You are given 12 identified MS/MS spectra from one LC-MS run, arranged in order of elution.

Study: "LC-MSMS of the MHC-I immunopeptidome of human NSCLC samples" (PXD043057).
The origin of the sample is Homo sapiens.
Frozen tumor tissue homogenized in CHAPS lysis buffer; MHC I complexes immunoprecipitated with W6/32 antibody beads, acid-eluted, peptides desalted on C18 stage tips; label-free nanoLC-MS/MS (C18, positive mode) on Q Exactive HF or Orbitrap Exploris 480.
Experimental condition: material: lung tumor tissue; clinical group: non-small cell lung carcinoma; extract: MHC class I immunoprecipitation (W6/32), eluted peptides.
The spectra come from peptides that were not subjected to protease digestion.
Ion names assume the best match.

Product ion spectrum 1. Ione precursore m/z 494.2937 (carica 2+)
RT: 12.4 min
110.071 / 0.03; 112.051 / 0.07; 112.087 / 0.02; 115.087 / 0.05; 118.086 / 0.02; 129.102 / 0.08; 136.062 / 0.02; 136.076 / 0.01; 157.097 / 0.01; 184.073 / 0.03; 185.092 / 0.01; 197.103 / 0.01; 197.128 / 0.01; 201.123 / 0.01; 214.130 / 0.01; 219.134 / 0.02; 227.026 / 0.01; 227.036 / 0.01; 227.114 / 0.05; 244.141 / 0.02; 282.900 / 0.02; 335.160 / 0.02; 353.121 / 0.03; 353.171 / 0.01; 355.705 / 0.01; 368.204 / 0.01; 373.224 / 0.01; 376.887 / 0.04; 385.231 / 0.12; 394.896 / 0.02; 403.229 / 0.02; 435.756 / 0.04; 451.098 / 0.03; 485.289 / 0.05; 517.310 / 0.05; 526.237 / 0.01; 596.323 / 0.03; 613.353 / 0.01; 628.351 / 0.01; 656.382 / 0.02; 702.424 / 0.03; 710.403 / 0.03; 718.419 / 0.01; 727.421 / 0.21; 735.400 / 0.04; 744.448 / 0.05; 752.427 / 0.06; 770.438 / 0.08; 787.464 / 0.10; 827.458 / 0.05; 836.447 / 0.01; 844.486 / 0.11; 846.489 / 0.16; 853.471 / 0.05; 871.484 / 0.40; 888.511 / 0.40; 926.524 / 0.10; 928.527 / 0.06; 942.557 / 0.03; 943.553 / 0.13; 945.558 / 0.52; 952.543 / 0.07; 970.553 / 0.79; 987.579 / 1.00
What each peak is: 118.086 -> y1 +V | 219.134 -> y2 +T | 517.310 -> y5 +AAR | 744.448 -> y7 +AR | 244.141 -> b2 +SR | 613.353 -> b6 | 385.231 -> b7^2+ +R | 435.756 -> b8^2+ +T | 201.123 -> y2-H2O | 656.382 -> y6-NH3 | 727.421 -> y7-NH3 | 227.114 -> b2-NH3 | 596.323 -> b6-NH3 | 752.427 -> b7-NH3 | 853.471 -> b8-NH3 | 485.289 -> parent-H2O^2+ | 987.579 -> parent | 112.087 -> immonium R-NH3
Likeliest peptide: SRARAARTV
Chance of being right: 0.90
Other possibilities: none
Modifications: none | Backbone bonds with an ion: 5 of 8

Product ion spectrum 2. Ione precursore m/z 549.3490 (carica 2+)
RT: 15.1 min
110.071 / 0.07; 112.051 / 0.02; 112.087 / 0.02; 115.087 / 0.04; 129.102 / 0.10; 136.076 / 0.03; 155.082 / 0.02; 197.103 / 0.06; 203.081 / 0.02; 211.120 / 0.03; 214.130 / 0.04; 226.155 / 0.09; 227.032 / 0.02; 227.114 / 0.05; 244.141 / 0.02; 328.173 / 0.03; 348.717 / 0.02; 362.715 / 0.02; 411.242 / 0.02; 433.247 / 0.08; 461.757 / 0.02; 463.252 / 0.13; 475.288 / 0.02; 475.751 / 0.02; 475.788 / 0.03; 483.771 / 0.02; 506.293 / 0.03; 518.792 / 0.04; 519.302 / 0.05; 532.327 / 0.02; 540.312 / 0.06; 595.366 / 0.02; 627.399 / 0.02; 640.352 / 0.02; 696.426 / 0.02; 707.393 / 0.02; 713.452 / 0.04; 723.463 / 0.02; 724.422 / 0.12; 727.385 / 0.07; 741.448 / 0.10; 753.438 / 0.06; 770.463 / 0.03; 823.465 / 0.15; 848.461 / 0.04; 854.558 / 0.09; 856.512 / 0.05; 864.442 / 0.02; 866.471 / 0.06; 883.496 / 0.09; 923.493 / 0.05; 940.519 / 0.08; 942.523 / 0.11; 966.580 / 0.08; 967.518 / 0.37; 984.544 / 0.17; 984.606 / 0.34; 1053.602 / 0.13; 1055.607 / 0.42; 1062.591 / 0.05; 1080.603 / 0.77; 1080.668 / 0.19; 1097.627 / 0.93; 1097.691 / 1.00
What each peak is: 854.558 -> y7 | 244.141 -> b2 +SR | 627.399 -> b5 +KVR | 741.448 -> b6 +N | 227.114 -> b2-NH3 | 724.422 -> b6-NH3 | 362.715 -> b6-NH3^2+ | 411.242 -> b7-NH3^2+ | 475.288 -> b8-NH3^2+ | 713.452 -> a6 | 1097.691 -> parent | 112.087 -> immonium R-NH3
Likeliest peptide: SRKVRNPKL
Chance of being right: 0.90
Other possibilities: none
Modifications: none | Backbone bonds with an ion: 3 of 8

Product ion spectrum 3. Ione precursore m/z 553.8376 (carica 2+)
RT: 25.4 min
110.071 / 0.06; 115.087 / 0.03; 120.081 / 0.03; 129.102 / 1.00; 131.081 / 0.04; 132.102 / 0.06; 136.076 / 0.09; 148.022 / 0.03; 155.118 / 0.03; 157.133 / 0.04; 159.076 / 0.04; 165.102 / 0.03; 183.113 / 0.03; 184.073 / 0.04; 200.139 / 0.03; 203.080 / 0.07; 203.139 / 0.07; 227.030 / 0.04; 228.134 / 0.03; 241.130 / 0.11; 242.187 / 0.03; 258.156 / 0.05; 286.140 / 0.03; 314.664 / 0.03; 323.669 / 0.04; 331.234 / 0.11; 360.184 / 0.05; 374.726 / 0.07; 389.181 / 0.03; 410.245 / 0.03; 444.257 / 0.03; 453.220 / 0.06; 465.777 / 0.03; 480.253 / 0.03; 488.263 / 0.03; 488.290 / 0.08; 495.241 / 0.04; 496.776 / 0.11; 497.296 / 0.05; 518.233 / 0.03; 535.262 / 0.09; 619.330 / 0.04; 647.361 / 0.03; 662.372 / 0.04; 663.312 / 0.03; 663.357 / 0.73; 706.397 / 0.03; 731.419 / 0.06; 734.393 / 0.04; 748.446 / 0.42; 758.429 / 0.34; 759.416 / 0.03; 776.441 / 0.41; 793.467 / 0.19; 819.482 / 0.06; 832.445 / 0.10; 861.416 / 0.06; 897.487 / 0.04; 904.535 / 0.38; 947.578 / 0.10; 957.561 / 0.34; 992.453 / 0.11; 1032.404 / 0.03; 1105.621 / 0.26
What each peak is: 132.102 -> y1 +I | 203.139 -> y2 +A | 331.234 -> y3 +K | 258.156 -> b2 +TR | 535.262 -> b4 +YN | 663.357 -> b5 +K | 776.441 -> b6 +I | 904.535 -> b7 +K | 488.290 -> b8^2+ +A | 241.130 -> b2-NH3 | 518.233 -> b4-NH3 | 323.669 -> b5-NH3^2+ | 758.429 -> b6-H2O | 759.416 -> b6-NH3 | 444.257 -> b7-NH3^2+ | 957.561 -> b8-H2O | 748.446 -> a6 | 200.139 -> KA internal | 242.187 -> KI internal | 136.076 -> immonium Y
Likeliest peptide: TRYNKIKAI
Chance of being right: 0.99
Other possibilities: none
Modifications: none | Backbone bonds with an ion: 6 of 8

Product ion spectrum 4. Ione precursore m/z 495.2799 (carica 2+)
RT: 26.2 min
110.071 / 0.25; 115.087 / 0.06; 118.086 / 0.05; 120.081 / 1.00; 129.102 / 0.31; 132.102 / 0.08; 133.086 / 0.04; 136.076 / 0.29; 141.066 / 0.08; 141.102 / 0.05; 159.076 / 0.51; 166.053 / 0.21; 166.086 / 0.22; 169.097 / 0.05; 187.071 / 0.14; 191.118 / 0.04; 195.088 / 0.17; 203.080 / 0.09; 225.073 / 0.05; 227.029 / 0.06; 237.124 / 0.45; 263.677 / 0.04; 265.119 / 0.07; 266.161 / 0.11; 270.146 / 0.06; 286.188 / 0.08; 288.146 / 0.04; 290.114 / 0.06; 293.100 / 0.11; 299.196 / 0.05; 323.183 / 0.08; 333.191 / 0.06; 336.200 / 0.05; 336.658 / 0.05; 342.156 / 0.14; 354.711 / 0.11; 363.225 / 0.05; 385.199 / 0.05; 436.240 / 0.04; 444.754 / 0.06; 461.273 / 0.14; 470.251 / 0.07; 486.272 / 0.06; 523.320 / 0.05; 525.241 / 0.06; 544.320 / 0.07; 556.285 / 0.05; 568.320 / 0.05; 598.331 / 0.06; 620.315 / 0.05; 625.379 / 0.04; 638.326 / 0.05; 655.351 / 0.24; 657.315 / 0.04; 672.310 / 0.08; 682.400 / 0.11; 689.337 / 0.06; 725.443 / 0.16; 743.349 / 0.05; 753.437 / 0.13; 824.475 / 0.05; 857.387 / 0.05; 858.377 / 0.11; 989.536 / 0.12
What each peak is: 166.086 -> y1 +F | 237.124 -> y2 +A | 682.400 -> b6 | 753.437 -> b7 +A | 824.475 -> b8 +A | 333.191 -> b6-NH3^2+ | 725.443 -> a7 | 486.272 -> parent-H2O^2+ | 270.146 -> TPA internal | 120.081 -> immonium F
Likeliest peptide: KRTPAQAAF
Chance of being right: 0.90
Other possibilities: none
Modifications: none | Backbone bonds with an ion: 3 of 8

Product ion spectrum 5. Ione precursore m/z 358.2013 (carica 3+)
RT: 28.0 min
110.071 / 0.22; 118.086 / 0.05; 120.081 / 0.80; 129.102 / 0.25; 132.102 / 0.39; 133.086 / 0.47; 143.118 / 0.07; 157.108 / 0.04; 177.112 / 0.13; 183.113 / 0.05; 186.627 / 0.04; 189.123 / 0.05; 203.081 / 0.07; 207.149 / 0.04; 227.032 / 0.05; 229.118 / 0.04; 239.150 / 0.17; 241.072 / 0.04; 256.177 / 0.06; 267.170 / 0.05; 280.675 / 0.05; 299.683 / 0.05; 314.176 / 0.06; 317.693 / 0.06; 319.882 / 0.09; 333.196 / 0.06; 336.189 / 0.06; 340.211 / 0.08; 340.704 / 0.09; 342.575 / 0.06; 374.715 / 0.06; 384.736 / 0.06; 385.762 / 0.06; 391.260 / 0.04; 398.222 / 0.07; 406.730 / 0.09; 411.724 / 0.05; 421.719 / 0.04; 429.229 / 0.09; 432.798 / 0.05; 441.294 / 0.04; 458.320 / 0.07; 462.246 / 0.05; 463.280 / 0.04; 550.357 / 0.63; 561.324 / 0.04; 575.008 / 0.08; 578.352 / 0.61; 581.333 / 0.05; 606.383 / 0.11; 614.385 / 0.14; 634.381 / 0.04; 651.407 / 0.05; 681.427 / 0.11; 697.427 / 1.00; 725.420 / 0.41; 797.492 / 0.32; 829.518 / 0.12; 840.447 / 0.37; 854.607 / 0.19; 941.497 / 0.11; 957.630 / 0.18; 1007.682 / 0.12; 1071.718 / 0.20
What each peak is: 132.102 -> y1 +L | 256.177 -> b2 +VR | 441.294 -> b4 +KG | 578.352 -> b5 +H | 725.420 -> b6 +F | 840.447 -> b7 +D | 941.497 -> b8 +T | 239.150 -> b2-NH3 | 120.081 -> b2-NH3^2+ | 561.324 -> b5-NH3 | 280.675 -> b5-H2O^2+ | 411.724 -> b7-H2O^2+ | 462.246 -> b8-H2O^2+ | 550.357 -> a5 | 697.427 -> a6 | 110.071 -> immonium H
Likeliest peptide: VRKGHFDTL
Chance of being right: 0.99
Other possibilities: none
Modifications: none | Backbone bonds with an ion: 6 of 8

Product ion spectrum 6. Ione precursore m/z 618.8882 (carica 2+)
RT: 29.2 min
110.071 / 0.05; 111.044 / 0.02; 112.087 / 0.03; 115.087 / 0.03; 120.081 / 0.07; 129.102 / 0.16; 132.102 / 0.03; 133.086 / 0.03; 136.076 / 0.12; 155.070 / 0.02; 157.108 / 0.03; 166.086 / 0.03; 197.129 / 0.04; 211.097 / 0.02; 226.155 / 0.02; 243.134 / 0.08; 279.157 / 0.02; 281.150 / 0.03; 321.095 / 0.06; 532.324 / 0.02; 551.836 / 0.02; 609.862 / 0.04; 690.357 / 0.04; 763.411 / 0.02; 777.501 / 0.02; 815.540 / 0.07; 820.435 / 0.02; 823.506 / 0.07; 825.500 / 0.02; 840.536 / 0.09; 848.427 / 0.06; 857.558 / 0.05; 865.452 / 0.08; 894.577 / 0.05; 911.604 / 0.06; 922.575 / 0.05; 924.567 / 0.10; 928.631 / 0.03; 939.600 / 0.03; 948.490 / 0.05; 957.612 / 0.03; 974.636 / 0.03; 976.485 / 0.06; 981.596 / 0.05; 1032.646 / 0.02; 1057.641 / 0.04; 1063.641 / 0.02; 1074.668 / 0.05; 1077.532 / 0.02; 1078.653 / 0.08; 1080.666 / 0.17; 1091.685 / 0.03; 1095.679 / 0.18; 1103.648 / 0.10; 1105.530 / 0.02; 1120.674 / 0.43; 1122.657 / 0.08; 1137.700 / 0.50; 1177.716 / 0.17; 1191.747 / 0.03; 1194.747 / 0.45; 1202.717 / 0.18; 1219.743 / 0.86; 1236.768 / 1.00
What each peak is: 281.150 -> y2 +YV | 777.501 -> y6 | 924.567 -> y7 +F | 1080.666 -> y8 +R | 857.558 -> b6 | 1063.641 -> y8-NH3 | 532.324 -> y8-NH3^2+ | 840.536 -> b6-NH3 | 939.600 -> b7-NH3 | 551.836 -> b8-NH3^2+ | 1236.768 -> parent | 112.087 -> immonium R-NH3 | 120.081 -> immonium F | 136.076 -> immonium Y
Likeliest peptide: RRFIKRVYV
Chance of being right: 0.90
Other possibilities: none
Modifications: none | Backbone bonds with an ion: 5 of 8

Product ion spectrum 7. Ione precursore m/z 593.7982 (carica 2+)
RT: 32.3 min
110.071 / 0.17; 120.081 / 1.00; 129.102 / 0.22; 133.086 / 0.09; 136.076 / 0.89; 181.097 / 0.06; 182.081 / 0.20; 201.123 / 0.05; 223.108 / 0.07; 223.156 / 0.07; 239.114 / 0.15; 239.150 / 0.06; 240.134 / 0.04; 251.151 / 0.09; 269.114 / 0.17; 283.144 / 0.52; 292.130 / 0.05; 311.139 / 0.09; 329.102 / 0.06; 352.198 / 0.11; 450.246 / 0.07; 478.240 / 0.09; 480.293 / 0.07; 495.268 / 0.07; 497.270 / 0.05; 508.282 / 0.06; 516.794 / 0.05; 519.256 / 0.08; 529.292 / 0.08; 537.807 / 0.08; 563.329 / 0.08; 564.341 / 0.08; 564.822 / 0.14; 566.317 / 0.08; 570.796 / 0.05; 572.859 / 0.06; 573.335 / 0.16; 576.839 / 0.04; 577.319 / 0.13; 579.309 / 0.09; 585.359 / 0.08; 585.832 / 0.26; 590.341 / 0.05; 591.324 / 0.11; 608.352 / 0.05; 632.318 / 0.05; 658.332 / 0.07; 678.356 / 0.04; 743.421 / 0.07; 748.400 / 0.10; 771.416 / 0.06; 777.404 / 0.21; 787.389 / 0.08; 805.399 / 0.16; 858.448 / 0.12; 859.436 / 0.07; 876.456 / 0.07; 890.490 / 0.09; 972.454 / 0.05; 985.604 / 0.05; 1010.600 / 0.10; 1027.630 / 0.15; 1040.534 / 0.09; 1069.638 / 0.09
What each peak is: 182.081 -> y1 +Y | 269.114 -> y2 +S | 519.256 -> y4 +HI | 748.400 -> y6 +KT | 876.456 -> y7 +Q | 311.139 -> b2 +FY | 805.399 -> b6 | 858.448 -> y7-H2O | 859.436 -> y7-NH3 | 787.389 -> b6-H2O | 283.144 -> a2 | 777.404 -> a6 | 201.123 -> IS internal | 223.156 -> HI-CO internal | 239.114 -> TH internal | 251.151 -> HI internal | 292.130 -> YQ internal | 352.198 -> THI internal | 480.293 -> KTHI internal | 495.268 -> QKTH internal | 110.071 -> immonium H | 120.081 -> immonium F | 136.076 -> immonium Y
Likeliest peptide: FYQKTHISY
Chance of being right: 0.99
Other possibilities: none
Modifications: none | Backbone bonds with an ion: 6 of 8

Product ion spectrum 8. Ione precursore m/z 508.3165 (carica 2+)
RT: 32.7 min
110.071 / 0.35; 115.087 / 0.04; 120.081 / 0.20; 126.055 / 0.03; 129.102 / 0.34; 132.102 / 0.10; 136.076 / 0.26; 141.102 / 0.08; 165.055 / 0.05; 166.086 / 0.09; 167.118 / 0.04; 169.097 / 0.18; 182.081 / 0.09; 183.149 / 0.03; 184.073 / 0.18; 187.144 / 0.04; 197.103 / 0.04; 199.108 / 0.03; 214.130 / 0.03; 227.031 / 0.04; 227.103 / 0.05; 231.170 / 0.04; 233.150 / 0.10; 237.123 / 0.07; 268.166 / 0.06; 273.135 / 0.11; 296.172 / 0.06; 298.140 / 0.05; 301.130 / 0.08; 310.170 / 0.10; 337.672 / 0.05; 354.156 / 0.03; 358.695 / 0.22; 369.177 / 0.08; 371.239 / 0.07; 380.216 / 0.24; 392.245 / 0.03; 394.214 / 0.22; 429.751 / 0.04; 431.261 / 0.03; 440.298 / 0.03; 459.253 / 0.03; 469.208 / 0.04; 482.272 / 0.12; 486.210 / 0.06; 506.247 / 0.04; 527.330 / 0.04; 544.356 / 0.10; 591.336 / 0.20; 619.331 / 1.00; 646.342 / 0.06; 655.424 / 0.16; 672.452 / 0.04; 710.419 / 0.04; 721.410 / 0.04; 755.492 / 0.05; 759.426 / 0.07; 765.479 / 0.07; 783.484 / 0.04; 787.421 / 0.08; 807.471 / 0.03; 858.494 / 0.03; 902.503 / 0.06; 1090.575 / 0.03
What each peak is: 132.102 -> y1 +I | 233.150 -> y2 +T | 214.130 -> b2 +GR | 440.298 -> b4 +LL | 527.330 -> b5 +S | 655.424 -> b6 +K | 783.484 -> b7 +Q | 392.245 -> b7^2+ | 197.103 -> b2-NH3 | 765.479 -> b7-H2O | 755.492 -> a7
Likeliest peptide: GRLLSKQTI
Chance of being right: 0.90
Other possibilities: none
Modifications: none | Backbone bonds with an ion: 6 of 8

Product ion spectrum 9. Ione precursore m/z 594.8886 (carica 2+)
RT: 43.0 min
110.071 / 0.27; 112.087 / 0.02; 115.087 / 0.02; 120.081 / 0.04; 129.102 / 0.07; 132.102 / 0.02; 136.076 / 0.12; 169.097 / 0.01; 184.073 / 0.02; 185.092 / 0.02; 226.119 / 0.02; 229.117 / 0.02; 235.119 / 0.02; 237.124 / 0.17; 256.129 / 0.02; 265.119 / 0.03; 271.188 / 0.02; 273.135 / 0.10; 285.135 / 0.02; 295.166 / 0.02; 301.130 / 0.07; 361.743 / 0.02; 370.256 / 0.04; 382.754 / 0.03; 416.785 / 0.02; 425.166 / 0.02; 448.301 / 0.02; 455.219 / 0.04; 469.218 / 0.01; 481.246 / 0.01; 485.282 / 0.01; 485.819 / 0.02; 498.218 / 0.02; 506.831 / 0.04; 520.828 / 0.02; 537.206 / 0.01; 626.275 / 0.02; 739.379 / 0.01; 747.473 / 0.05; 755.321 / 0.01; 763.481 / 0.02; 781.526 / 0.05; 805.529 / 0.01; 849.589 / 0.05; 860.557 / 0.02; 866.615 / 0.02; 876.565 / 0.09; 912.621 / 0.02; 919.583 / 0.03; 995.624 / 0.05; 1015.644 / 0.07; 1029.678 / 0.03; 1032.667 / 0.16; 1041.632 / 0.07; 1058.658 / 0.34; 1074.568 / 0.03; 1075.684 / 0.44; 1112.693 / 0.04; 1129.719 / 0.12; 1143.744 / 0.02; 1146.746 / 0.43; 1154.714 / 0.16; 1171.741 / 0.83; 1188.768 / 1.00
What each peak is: 132.102 -> y1 +L | 295.166 -> y2 +Y | 805.529 -> y6 | 876.565 -> y7 +A | 1032.667 -> y8 +R | 781.526 -> b6 | 1015.644 -> y8-NH3 | 382.754 -> b6-NH3^2+ | 520.828 -> b8-NH3^2+ | 1188.768 -> parent | 112.087 -> immonium R-NH3 | 136.076 -> immonium Y
Likeliest peptide: RRAKLRLYL
Chance of being right: 0.90
Other possibilities: none
Modifications: none | Backbone bonds with an ion: 6 of 8

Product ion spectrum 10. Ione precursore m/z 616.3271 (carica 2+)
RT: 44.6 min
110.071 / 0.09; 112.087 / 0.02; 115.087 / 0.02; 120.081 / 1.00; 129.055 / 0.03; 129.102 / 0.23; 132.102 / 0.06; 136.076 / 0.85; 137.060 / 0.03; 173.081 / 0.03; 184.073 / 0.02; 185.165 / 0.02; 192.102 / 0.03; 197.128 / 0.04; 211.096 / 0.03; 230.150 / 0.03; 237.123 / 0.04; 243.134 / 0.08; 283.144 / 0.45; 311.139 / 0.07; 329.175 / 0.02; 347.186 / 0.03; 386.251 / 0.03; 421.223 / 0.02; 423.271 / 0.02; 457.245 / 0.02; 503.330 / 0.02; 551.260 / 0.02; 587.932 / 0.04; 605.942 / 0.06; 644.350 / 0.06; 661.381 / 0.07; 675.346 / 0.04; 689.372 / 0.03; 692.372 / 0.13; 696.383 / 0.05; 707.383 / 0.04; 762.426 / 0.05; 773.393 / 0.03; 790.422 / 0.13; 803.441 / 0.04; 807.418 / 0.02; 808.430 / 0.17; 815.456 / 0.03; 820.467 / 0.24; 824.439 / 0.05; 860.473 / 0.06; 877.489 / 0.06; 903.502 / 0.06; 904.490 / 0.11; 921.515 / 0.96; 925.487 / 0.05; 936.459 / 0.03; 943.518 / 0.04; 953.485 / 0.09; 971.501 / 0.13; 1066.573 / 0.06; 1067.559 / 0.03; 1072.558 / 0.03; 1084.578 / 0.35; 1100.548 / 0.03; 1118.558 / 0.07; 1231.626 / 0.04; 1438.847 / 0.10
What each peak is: 132.102 -> y1 +L | 692.372 -> y5 | 820.467 -> y6 +K | 921.515 -> y7 +T | 1084.578 -> y8 +Y | 311.139 -> b2 +FY | 696.383 -> b5 +TKR | 971.501 -> b7 +FQ | 1100.548 -> b8 +E | 243.134 -> y2-H2O | 675.346 -> y5-NH3 | 803.441 -> y6-NH3 | 903.502 -> y7-H2O | 904.490 -> y7-NH3 | 1066.573 -> y8-H2O | 1067.559 -> y8-NH3 | 283.144 -> a2 | 943.518 -> a7 | 1072.558 -> a8 | 230.150 -> TK internal | 386.251 -> TKR internal | 112.087 -> immonium R-NH3 | 120.081 -> immonium F | 136.076 -> immonium Y
Likeliest peptide: FYTKRFQEL
Chance of being right: 0.95
Other possibilities: none
Modifications: none | Backbone bonds with an ion: 7 of 8

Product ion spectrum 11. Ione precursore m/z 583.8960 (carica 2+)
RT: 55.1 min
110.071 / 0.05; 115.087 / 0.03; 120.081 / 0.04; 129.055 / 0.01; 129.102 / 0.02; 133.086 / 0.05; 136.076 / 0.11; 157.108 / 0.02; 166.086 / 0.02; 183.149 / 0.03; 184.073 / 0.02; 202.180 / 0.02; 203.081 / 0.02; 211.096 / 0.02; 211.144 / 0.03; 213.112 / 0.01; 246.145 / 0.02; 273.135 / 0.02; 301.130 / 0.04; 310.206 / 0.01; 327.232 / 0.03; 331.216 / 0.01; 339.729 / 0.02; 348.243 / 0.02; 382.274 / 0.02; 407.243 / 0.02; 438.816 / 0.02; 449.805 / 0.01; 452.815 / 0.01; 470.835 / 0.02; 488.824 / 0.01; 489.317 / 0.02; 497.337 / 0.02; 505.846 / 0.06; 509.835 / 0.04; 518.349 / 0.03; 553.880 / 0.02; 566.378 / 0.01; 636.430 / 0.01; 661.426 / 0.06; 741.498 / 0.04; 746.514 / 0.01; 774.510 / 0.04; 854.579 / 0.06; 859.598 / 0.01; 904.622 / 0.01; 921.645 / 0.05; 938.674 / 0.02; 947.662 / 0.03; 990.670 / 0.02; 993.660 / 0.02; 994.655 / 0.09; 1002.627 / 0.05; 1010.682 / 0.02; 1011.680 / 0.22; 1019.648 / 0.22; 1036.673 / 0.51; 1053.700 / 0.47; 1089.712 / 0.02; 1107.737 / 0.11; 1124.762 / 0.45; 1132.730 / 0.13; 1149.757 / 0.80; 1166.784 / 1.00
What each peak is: 246.145 -> y2 +NL | 741.498 -> y6 | 854.579 -> y7 +I | 1010.682 -> y8 +R | 505.846 -> y8^2+ | 348.243 -> b5^2+ | 921.645 -> b7 +IL | 518.349 -> b8^2+ +N | 993.660 -> y8-NH3 | 497.337 -> y8-NH3^2+ | 339.729 -> b5-NH3^2+ | 904.622 -> b7-NH3 | 452.815 -> b7-NH3^2+ | 509.835 -> b8-NH3^2+ | 1166.784 -> parent
Likeliest peptide: RRIIRILNL
Chance of being right: 0.90
Other possibilities: none
Modifications: none | Backbone bonds with an ion: 6 of 8

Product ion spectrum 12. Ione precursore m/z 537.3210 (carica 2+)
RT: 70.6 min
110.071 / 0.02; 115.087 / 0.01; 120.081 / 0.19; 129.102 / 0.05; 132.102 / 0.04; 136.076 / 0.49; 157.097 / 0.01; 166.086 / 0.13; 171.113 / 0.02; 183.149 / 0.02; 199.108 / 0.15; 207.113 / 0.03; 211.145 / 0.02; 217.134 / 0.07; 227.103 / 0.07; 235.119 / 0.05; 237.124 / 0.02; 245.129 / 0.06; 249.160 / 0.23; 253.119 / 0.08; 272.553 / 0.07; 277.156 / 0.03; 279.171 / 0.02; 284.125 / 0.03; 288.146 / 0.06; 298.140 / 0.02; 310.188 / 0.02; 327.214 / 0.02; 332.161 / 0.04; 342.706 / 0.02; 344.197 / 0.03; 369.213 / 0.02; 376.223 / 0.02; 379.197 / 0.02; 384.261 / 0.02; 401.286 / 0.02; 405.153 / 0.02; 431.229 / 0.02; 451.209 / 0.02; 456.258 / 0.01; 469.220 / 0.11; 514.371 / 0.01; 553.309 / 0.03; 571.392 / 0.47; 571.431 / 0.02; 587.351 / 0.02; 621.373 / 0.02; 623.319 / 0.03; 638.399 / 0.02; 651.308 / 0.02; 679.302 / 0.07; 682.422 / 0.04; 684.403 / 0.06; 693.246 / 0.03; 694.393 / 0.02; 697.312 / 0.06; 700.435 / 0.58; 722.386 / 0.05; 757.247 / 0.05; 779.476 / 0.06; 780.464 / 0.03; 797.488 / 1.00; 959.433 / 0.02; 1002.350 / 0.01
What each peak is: 132.102 -> y1 +L | 401.286 -> y3 +RL | 514.371 -> y4 +L | 571.392 -> y5 +G | 700.435 -> y6 +E | 797.488 -> y7 +P | 277.156 -> b2 +LY | 384.261 -> y3-NH3 | 682.422 -> y6-H2O | 779.476 -> y7-H2O | 780.464 -> y7-NH3 | 249.160 -> a2 | 171.113 -> GL internal | 199.108 -> PE-CO internal | 227.103 -> PE internal | 284.125 -> PEG internal | 327.214 -> GLR internal | 456.258 -> EGLR internal | 553.309 -> PEGLR internal | 136.076 -> immonium Y
Likeliest peptide: LYPEGLRLL
Chance of being right: 0.99
Other possibilities: none
Modifications: none | Backbone bonds with an ion: 6 of 8